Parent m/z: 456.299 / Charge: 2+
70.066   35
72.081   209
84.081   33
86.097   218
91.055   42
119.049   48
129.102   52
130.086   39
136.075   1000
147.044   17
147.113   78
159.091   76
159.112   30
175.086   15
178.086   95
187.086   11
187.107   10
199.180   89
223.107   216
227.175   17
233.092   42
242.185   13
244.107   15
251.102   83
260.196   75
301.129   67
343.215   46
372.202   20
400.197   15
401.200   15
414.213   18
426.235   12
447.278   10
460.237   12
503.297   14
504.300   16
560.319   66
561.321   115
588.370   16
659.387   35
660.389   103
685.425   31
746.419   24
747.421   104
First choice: ILPSLQLK (tentative, 55%)
Neutral mass: 910.583 Da
Fragment matches: imm(L/I) 86.097 | a2 199.180 | y1 147.113 | y2 260.196 | y1-H2O 129.102 | y6^2 343.215 | y1-NH3 130.086 | imm(P) 70.066 | imm(K-NH3) 84.081 | y6 685.425 | b2 227.175 | y5 588.370 | y2-H2O 242.185

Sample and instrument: The specimen is from Segatella baroniae B14. Conditions of this sample: strain: B14; material: cells; medium: M2-B. Protease: trypsin. Instrument and fragmentation method: Q Exactive HF, HCD.